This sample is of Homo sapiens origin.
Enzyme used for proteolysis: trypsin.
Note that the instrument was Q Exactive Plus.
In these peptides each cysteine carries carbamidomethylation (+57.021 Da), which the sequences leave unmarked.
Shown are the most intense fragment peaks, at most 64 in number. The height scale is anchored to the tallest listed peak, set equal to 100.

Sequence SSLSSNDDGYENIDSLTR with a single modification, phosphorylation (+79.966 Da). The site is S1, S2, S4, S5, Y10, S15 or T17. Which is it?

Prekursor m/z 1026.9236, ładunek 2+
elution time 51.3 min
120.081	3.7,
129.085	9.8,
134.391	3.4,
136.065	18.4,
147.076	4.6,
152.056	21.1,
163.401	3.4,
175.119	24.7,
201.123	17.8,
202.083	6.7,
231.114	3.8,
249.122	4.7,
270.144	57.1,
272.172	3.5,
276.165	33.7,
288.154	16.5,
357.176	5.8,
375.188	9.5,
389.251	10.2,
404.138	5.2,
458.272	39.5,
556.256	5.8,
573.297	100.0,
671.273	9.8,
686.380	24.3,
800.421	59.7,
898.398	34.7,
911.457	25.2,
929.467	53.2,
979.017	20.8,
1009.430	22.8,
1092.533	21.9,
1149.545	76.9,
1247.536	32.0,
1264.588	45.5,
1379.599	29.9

Modification site S15, peptide SSLSSNDDGYENIDS[Phospho]LTR. Placement on S15 fits y2+ at 276.165 and y3+ at 389.251; placement on T17 does not. ion(s): y4+ at 556.256, y5+ at 671.273 and y7+ at 898.398 | fits: S15 | does not fit: Y10. What is seen for y5+ at 671.273, y7+ at 898.398 and y10+ at 1247.536 fits S15 and does not fit S5.

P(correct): 0.98
Assigned peaks:
- a2+, 147.076
- y1+, 175.119
- SL internal, 201.123
- SN internal, 202.083
- b3-H2O+, 270.144
- y2+, 276.165
- b3+, 288.154
- b4-H2O+, 357.176
- b4+, 375.188
- y3+, 389.251
- SSND internal, 404.138
- y4-H3PO4+, 458.272
- y4+, 556.256
- y5-H3PO4+, 573.297
- y5+, 671.273
- y6-H3PO4+, 686.380
- y7-H3PO4+, 800.421
- y7+, 898.398
- y8-H3PO4+, 929.467
- y8-H2O+, 1009.430
- y9-H3PO4+, 1092.533
- y10-H3PO4+, 1149.545
- y10+, 1247.536
- y11-H3PO4+, 1264.588
- y12-H3PO4+, 1379.599